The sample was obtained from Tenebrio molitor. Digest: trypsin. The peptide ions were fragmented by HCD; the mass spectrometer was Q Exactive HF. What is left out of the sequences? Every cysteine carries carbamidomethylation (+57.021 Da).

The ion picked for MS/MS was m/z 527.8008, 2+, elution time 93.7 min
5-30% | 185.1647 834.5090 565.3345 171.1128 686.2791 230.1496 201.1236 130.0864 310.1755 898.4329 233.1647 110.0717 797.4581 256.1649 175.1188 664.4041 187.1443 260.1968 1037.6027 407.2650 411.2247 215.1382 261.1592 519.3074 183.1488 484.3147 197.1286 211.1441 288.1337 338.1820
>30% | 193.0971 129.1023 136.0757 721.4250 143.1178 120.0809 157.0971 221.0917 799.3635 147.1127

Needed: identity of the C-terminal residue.
Lysine, i.e. K.

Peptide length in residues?
10 residues long.

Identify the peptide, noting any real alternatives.
GYLGVGTFLK
Assignment confidence: firm

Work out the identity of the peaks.
147.1127 -> y1 +K | 260.1968 -> y2 +L | 407.2650 -> y3 +F | 565.3345 -> y5 +GT | 664.4041 -> y6 +V | 721.4250 -> y7 +G | 834.5090 -> y8 +L | 221.0917 -> b2 +GY | 129.1023 -> y1-H2O | 130.0864 -> y1-NH3 | 193.0971 -> a2 | 143.1178 -> int. LG-CO | 157.0971 -> int. GV | 171.1128 -> int. LG | 233.1647 -> int. FL-CO | 261.1592 -> int. FL | 120.0809 -> imm(F) | 136.0757 -> imm(Y)

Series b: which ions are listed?
b2.

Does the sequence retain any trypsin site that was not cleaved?
No missed cleavages.